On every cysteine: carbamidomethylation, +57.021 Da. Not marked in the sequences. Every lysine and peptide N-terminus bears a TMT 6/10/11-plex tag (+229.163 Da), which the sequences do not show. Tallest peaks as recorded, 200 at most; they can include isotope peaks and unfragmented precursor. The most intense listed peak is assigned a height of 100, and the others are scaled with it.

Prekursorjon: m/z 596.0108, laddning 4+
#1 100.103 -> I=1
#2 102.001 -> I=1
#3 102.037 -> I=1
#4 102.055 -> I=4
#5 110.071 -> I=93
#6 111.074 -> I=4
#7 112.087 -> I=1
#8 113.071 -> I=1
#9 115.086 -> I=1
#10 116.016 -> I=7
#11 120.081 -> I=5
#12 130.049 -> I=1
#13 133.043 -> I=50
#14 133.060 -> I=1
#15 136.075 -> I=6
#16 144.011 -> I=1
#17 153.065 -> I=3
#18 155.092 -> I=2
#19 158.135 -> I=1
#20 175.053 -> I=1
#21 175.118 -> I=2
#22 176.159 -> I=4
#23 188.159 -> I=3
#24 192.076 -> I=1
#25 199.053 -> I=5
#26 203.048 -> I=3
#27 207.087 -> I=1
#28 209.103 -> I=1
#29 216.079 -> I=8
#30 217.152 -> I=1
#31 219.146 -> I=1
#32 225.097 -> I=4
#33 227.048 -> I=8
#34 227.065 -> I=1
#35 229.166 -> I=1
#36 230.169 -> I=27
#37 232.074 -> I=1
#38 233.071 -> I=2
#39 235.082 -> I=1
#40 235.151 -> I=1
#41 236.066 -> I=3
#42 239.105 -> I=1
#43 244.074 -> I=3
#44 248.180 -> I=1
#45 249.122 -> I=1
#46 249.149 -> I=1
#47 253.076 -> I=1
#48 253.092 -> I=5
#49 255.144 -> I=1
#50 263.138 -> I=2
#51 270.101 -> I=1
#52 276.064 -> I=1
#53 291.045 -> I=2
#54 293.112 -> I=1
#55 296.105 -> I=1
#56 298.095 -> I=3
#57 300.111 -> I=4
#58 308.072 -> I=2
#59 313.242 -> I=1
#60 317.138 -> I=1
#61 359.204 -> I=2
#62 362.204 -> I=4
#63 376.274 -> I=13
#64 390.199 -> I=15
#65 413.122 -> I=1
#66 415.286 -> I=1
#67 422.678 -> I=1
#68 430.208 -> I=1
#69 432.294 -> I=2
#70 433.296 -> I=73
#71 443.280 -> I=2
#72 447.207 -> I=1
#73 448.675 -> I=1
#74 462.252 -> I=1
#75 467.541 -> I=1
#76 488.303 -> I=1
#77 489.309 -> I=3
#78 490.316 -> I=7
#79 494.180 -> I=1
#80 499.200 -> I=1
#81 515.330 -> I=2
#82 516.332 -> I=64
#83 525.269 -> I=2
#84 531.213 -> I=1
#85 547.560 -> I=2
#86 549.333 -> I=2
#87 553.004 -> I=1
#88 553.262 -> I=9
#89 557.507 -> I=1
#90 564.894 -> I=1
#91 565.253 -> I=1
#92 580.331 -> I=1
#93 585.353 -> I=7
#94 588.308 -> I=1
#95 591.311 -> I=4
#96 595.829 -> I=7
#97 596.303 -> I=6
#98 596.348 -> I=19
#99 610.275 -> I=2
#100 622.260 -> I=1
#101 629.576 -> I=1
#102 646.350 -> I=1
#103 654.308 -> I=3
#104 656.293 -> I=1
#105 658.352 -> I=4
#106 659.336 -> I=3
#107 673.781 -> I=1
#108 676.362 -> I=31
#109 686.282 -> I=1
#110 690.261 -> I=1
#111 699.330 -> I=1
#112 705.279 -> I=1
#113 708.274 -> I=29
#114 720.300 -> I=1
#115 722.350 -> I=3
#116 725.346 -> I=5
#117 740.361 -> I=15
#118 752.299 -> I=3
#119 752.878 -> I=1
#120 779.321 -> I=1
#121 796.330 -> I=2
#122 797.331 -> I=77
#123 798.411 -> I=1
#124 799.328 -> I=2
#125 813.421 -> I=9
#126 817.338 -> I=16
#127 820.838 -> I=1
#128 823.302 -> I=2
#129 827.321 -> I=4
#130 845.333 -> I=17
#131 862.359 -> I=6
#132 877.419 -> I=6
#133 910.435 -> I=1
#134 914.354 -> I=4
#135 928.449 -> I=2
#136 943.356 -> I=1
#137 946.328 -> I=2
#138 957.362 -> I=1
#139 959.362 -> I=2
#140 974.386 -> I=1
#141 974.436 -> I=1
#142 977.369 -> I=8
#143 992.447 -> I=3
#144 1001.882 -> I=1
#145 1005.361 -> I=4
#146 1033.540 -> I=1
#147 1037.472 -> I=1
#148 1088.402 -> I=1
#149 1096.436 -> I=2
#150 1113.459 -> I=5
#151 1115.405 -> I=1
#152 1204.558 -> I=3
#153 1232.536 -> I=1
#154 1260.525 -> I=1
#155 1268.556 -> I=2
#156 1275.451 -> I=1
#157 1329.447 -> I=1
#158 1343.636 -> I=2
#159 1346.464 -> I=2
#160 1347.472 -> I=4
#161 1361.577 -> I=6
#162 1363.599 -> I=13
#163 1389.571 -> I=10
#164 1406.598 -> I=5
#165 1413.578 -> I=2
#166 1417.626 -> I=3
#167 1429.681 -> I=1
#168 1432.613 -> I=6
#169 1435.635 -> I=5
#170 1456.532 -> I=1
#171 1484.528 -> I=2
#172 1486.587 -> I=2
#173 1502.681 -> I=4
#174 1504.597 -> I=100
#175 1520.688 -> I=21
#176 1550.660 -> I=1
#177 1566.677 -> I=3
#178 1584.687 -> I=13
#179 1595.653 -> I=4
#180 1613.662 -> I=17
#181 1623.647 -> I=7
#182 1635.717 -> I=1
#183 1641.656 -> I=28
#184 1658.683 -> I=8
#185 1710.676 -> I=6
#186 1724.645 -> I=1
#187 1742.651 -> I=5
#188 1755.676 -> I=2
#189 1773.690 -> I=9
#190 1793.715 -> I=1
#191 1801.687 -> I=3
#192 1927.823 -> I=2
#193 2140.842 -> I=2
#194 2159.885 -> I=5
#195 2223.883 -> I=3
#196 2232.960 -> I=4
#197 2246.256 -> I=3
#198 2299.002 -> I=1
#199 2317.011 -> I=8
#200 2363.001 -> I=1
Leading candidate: CYEDCRFEDHCM[Oxidation]GK (99%)
Chemical formula: C92[13C]8H151N25[15N]2O32S4 | Monoisotopic mass: 2380.0110 Da | Cleavages seen: 12 of 13 | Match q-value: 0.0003
Peak labels: E immonium = 102.055, H immonium = 110.071, H immonium M+1 = 111.074, R-NH3 immonium = 112.087, F immonium = 120.081, C(cam) immonium = 133.043, Y immonium = 136.075, y2++ = 217.152, int DH-CO = 225.097, whole tag = 230.169, int DH = 253.092, int HC-CO = 270.101, int DC = 276.064, int YE = 293.112, int HC = 298.095, int CM[Oxidation] = 308.072, int CR = 317.138, a1 = 362.204, y1 = 376.274, b1 = 390.199, int DHC = 413.122, y2-H2O = 415.286, y2 = 433.296, y3-CH4SO = 516.332, a2 = 525.269, b2 = 553.262, y3 = 580.331, b7-NH3++ = 622.260, a3 = 654.308, y4-CH4SO = 676.362, b8-H2O++ = 686.282, y4-H2O = 722.350, y4 = 740.361, b4-H2O = 779.321, b4 = 797.331, y5-CH4SO = 813.421, y5 = 877.419, y6-CH4SO = 928.449, b5 = 957.362, y6-H2O = 974.436, y6 = 992.447, b6-NH3 = 1096.436, b6 = 1113.459, y8-CH4SO = 1204.558, a7 = 1232.536, b7 = 1260.525, y8 = 1268.556, a8 = 1361.577, b8 = 1389.571, b9-H2O = 1486.587, b9 = 1504.597, y10-CH4SO = 1520.688, y10-H2O = 1566.677, y10 = 1584.687, a10 = 1613.662, b10-H2O = 1623.647, y11-CH4SO = 1635.717, b10 = 1641.656, a11 = 1773.690, b11 = 1801.687, y13-CH4SO = 1927.823

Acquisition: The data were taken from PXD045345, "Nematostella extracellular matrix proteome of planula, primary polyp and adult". Sampled organism(s): Nematostella vectensis. The sample: material: decellularized mesoglea (extracellular matrix). For digestion, trypsin was used. Spectra were acquired on Q Exactive.